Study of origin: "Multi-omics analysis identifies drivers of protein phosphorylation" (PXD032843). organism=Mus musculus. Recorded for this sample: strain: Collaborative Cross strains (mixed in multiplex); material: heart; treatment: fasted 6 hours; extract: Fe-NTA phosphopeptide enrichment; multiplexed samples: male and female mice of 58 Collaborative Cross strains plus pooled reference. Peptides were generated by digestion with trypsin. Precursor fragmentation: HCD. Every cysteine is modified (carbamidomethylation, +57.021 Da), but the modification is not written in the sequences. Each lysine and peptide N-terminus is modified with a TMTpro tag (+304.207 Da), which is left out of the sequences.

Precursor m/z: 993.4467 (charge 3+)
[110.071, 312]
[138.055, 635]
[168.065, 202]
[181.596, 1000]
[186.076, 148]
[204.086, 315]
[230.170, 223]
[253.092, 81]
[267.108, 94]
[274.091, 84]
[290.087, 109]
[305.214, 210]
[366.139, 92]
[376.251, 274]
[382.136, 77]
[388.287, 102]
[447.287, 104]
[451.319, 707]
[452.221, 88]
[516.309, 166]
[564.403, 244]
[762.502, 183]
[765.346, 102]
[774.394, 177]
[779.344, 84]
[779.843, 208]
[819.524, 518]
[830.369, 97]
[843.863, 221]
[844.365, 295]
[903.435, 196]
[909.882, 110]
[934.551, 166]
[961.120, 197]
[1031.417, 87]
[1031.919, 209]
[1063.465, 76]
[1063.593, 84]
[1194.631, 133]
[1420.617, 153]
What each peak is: 110.07 -> Imm-H; 253.09 -> internal-DH; 267.11 -> internal-HE; 305.21 -> whole tag; 376.25 -> b1; 382.14 -> internal-EDH; 447.29 -> b2; 451.32 -> y1; 516.31 -> b3-H3PO4; 564.40 -> y2; 762.50 -> y4; 774.39 -> b5-H3PO4; 779.34 -> b11-H3PO4++; 819.52 -> y5; 843.86 -> b12-H3PO4++; 844.37 -> b12-H3PO4++ iso1; 903.44 -> b6-H3PO4; 934.55 -> y6; 1031.42 -> b15-H3PO4++; 1031.92 -> b15-H3PO4++ iso1; 1063.47 -> b7-H3PO4; 1063.59 -> y7; 1194.63 -> y8; 1420.62 -> b10-H3PO4
Top hit: AAS[Phospho]EEECLEDHEMEDGPTLK - firm, 99%
PTMs: phosphorylation on S3
Monoisotopic mass: 2977.3219 Da
Mass error: -1.2 ppm
Explained intensity: 57%
Source protein: Isoform 3 of Titin (Ttn, A2ASS6-3)
Taxon: Mus musculus
Order taken from the database: S3-E12, P17-T18